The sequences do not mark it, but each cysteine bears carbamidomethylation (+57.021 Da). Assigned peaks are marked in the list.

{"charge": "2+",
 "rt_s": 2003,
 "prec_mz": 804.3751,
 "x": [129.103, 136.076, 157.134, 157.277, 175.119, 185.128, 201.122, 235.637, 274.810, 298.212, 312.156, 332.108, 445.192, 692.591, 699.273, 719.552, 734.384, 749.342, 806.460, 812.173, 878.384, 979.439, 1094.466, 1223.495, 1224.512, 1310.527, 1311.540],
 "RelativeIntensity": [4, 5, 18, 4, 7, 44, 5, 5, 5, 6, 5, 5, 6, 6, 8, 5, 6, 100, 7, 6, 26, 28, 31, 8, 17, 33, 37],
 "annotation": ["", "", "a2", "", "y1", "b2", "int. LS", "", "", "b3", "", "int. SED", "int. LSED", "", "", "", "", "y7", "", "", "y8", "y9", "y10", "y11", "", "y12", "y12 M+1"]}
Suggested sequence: LALSEDTEPSSSESR
P(correct): 99%
Not ruled out: none
Theoretical neutral mass: 1606.7322 Da
Mass error: +2.1 ppm
Explained intensity: 81%
Bonds covered: 8 of 14
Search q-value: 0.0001
Observed mass: 1606.736 Da

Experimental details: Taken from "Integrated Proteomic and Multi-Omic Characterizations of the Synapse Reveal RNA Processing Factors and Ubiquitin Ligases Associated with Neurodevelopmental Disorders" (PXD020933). Species listed for the study: Homo sapiens and Mus musculus. Sample conditions: material: fetal cortex; time: third trimester; extract: postsynaptic density fraction. Protease for the digest: trypsin. Acquisition: HCD on Q Exactive.